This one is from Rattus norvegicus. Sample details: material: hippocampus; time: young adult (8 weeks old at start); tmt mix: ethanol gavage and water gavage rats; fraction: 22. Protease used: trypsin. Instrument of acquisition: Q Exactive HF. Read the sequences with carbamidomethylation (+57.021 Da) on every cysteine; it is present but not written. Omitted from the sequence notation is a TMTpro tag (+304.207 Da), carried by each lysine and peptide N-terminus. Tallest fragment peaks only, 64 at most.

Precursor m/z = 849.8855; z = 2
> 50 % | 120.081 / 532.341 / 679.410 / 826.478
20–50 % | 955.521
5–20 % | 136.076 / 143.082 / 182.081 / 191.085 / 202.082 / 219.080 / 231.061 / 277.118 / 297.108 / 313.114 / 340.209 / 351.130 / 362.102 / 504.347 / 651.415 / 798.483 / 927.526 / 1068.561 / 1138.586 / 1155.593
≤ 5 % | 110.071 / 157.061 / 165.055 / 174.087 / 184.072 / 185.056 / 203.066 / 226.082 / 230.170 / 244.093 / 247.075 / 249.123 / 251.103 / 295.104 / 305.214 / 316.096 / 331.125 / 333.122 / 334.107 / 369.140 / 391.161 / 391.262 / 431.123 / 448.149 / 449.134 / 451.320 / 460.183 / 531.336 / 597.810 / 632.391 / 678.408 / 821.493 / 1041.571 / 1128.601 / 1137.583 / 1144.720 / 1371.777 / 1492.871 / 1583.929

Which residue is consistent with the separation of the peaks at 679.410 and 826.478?
For a gap of 147.068, the match is phenylalanine (F), with residue mass 147.068.

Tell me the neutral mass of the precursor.
That works out to 1697.756 Da: (m/z − 1.00728) × 2.

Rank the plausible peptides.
{"NIFFENSMDDY": 0.99}

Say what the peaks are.
y1 (182.081); y2 (297.108); b2 (532.341); b3 (679.410); b4 (826.478); b5 (955.521); b7-18 (1138.586); a1 (391.262); a2 (504.347); a3 (651.415); a4 (798.483); a5 (927.526); internal-NS-28 (174.087); internal-NS-18 (184.072); internal-SM-28 (191.085); internal-NS (202.082); internal-DD-28 (203.066); internal-SM (219.080); internal-EN-18 (226.082); internal-DD (231.061); internal-EN (244.093); internal-MD (247.075); internal-FE-28 (249.123); internal-FE (277.118); internal-ENS-18 (313.114); internal-SMD-18 (316.096); internal-ENS (331.125); internal-NSM (333.122); internal-SMD (334.107); internal-MDD (362.102); internal-FEN (391.161); internal-NSMD (448.149); internal-SMDD (449.134); imm. F (120.081); imm. Y (136.076); cleaved tag (305.214)

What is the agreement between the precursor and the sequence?
A theoretical m/z of 849.8857 puts the error at -0.2 ppm.

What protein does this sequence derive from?
Protein SCAI (Scai, A0A8I6GB80), residues 597 to 607.